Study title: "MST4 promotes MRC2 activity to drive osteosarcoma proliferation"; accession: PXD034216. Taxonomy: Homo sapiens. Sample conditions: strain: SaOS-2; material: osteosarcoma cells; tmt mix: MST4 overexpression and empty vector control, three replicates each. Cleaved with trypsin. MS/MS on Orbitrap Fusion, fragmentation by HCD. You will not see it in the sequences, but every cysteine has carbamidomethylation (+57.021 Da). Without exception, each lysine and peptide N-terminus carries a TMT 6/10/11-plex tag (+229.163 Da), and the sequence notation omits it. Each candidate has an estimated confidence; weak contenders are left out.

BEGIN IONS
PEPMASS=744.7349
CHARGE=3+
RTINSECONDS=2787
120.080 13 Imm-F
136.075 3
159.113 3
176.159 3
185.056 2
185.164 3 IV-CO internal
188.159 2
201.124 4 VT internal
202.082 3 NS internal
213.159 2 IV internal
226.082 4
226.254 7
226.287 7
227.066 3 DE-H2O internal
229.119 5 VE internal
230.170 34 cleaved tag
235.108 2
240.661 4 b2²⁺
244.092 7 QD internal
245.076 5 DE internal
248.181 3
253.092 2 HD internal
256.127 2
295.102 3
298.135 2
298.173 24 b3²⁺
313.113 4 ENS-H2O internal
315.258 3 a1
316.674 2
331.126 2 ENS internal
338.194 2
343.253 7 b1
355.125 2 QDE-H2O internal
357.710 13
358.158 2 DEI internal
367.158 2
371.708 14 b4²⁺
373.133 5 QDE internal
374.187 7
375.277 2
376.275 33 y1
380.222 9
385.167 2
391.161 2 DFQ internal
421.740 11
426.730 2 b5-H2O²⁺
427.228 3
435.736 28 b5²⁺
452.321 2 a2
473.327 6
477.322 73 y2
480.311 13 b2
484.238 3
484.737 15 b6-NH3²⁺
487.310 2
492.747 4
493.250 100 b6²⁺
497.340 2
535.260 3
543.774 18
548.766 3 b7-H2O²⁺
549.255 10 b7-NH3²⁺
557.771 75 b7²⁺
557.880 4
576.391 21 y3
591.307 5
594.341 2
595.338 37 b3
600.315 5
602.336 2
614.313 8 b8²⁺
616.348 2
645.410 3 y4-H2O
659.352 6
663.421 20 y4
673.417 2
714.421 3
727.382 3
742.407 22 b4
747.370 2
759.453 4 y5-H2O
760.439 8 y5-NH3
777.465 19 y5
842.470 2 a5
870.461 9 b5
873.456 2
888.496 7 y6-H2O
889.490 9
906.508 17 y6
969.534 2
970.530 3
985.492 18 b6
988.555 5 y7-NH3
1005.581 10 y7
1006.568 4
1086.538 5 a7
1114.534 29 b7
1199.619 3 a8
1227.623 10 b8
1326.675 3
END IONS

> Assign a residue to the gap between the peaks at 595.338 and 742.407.
The spacing of 147.069 matches phenylalanine (F), whose residue mass is 147.068.

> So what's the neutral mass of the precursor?
2231.183 Da, which is the difference m/z − 1.00728 multiplied by 3.

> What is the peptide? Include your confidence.
LHDFQDEIVENSVTK
Est. probability: 99%